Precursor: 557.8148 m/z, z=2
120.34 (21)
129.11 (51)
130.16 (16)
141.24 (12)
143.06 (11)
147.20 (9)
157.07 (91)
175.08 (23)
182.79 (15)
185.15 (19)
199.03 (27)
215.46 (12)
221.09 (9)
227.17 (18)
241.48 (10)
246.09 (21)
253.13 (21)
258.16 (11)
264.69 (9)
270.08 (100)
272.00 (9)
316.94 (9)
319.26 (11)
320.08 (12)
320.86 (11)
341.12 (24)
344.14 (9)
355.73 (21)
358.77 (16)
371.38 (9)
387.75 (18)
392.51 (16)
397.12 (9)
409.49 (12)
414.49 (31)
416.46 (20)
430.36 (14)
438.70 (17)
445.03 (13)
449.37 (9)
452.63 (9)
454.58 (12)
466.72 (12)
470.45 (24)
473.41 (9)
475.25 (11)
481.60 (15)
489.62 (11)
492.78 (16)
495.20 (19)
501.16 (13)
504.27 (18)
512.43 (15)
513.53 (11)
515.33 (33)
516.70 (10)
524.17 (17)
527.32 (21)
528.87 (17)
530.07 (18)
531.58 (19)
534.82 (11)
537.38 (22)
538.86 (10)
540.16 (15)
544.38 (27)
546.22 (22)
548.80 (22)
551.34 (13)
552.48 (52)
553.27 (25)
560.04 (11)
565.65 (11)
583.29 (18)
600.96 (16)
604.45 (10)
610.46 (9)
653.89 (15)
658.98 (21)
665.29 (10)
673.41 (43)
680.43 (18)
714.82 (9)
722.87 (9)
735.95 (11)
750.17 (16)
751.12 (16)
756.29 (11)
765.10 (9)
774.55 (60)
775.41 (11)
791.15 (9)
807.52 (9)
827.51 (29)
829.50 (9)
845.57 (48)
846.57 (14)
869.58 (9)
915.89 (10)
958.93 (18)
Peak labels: 175.08 y1 +R; 246.09 y2 +A; 430.36 y4 +AL; 544.38 y5 +N; 673.41 y6 +E; 774.55 y7 +T; 845.57 y8 +A; 157.07 b1 +(carb)-L; 270.08 b2 +L; 341.12 b3 +A; 756.29 b7; 869.58 b8 +L; 129.11 a1; 548.80 p-H2O++; 775.41 y7 13C; 846.57 y8 13C
Candidate sequences:
  (carb)-LLATENALAR: probable
PTMs: carbamylation on the N-terminus; Formula: C47H83N15O16; Precursor mass error: +0.7 ppm; Intensity explained: 31%; Backbone bonds with an ion: 9 of 9; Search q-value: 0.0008; Residues the ladder does not order: none

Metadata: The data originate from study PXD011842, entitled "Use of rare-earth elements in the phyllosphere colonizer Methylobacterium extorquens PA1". Organism: Methylorubrum extorquens PA1. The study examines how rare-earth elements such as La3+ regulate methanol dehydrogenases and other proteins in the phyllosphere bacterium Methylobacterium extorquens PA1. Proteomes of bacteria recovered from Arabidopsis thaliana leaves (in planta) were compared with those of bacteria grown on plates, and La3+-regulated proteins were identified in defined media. The sample: strain: PA1; material: bacterial cells; setting: in planta (Arabidopsis thaliana phyllosphere). The sample was digested using trypsin. Fragment spectra were generated by HCD and measured on Orbitrap Fusion. Fragments were measured at unit resolution, so match them within 0.5 m/z.